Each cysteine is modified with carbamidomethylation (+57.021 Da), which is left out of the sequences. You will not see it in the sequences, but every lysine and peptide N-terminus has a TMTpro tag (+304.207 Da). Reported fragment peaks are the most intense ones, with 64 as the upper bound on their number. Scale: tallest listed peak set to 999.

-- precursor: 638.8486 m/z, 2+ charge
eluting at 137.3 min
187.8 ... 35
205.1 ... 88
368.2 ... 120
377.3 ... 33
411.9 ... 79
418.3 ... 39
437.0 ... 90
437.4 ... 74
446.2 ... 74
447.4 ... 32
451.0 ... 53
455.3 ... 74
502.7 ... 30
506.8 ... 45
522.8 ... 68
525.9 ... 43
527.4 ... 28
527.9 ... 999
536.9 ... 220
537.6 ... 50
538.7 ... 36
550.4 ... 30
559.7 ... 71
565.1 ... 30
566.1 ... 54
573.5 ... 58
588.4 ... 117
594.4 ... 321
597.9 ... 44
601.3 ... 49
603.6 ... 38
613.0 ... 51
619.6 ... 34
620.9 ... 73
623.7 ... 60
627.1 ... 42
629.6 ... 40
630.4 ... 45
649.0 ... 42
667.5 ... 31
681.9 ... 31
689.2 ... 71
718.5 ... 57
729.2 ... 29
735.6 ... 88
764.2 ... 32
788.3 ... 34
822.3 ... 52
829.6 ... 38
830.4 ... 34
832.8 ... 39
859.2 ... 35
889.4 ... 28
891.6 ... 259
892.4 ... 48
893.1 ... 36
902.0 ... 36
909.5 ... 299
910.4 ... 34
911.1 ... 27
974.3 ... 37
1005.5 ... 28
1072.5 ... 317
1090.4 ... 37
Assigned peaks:
  205.1 y1
  368.2 y2
  689.2 y5
  788.3 y6
  418.3 b1
  588.4 b3
  735.6 b4
  909.5 b6
  1072.5 b7
  891.6 b6-H2O
  910.4 b6 iso1
Top candidate: IAVFSSYW
How sure: firm
Close rivals: none close
Modified residues: only the fixed ones | Elemental formula: C57[13C]7H90N10[15N]2O15 | Share of listed intensity explained: 28% | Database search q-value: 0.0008 | Protein: Protein rogdi homolog (Rogdi, Q3TDK6) | Location: 275-282 | Precursor neutral mass: 1275.683 Da | Order not shown by the fragments: none

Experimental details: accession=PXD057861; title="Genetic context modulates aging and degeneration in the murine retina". Taxon: Mus musculus. Sample details: material: retina; mixed conditions: nine mouse strains at 4, 12 and 18 months, both sexes, plus pooled carrier channel. The peptides come from proteins digested with trypsin. Peptides were fragmented with CID and the spectra were recorded on Orbitrap Eclipse. The fragment scans are low resolution (about ±0.5 m/z).